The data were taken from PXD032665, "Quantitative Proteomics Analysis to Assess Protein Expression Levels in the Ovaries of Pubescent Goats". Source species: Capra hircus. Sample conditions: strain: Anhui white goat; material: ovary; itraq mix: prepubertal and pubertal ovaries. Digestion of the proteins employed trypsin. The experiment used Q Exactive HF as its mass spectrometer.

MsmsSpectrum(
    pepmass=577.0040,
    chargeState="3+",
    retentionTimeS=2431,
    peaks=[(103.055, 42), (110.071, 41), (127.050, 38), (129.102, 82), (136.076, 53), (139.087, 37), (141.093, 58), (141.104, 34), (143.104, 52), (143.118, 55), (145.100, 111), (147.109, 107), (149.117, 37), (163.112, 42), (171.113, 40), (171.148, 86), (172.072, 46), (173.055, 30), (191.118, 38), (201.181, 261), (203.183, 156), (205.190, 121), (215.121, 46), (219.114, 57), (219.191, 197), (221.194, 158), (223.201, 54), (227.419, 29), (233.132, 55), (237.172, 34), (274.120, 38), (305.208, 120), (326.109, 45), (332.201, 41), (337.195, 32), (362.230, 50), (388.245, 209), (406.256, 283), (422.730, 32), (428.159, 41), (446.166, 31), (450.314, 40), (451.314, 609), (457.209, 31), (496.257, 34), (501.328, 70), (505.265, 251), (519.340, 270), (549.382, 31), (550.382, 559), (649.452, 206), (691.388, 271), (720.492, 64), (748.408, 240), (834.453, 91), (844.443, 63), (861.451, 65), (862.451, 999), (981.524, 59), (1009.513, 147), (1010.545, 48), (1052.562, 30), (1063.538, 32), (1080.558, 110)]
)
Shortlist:
1. (itraq8)-TIGDGNFAVVK(itraq8) (confidence 99%)
Modifications: an iTRAQ 8-plex tag on the N-terminus and an iTRAQ 8-plex tag on K11 | Formula: C64[13C]14H129N19[15N]2O22 | Mass error: -7.5 ppm | Explained intensity: 59% | Protein: Serine/threonine-protein kinase DCLK1 (DCLK1, A0A452FQ44) | Organism: Capra hircus | Order taken from the database: G3-D4
Labelled peaks: b6 (862.451), y1 (451.314), y2 (550.382), b1 (406.256), b4 (691.388), b2 (519.340), b5 (748.408), y3 (649.452), b7 (1009.513), intact tag (305.208), b8 (1080.558), a6 (834.453), b2-H2O (501.328), y4 (720.492), b6-H2O (844.443), a7 (981.524), IG-CO internal (143.118), GN internal (172.072), IG internal (171.113), b8-NH3 (1063.538), a8 (1052.562), GD internal (173.055)